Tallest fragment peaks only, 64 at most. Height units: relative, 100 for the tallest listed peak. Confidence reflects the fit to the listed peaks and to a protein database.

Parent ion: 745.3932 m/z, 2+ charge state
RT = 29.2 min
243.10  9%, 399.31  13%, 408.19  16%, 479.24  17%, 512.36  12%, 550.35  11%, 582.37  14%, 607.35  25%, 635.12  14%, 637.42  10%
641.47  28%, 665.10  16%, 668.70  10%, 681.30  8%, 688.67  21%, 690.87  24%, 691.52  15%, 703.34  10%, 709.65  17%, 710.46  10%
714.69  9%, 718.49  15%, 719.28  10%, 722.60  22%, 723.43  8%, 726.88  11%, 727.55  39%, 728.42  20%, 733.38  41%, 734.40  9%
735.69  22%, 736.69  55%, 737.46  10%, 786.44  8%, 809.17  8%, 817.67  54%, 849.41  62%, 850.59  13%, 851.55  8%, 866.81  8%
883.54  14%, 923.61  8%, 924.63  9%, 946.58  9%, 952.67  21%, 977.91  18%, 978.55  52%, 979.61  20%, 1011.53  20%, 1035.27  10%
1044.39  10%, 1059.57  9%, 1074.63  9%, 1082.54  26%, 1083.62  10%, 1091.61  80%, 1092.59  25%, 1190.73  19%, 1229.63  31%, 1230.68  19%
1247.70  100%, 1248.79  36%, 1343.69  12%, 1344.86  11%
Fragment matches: y3 408.19, y4 479.24, y5 550.35, y6 607.35, y8 849.41, y9 978.55, y10 1091.61, y11 1190.73, y12 1247.70, y13^2+ 688.67, b2 243.10, b4 399.31, b5 512.36, b6 641.47, b8 883.54, b10 1011.53, b11 1082.54, b12 1229.63, b13 1343.69, precursor-18^2+ 736.69, y8 M+1 850.59, y9 M+1 979.61, b11 M+1 1083.62, y10 M+1 1092.59, y12 M+1 1248.79, b13 M+1 1344.86
Candidate peptides:
* [+57.0215]-GKGVLENQGAAFNK (favoured, 80%)
* GK[+57.0215]GVLENQGAAFNK (outside chance, 5%)
Observed mass: 1488.772 Da

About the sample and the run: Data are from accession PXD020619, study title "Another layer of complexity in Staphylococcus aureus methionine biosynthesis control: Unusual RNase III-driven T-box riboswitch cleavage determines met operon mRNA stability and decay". Derived from Staphylococcus aureus subsp. aureus str. Newman. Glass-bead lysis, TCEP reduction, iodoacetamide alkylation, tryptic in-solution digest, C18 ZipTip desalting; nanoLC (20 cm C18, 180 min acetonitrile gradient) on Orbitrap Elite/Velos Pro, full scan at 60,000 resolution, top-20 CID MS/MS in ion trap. Sample details: strain: Newman; material: cells; medium: chemically defined medium without methionine; treatment: methionine addition after methionine deprivation; dose: 10 mM methionine; time: 240 min after methionine addition; method: Orbitrap Elite, label-free. Digested with trypsin. The data were collected using CID fragmentation. Expect fragment mass errors of up to 0.5 m/z.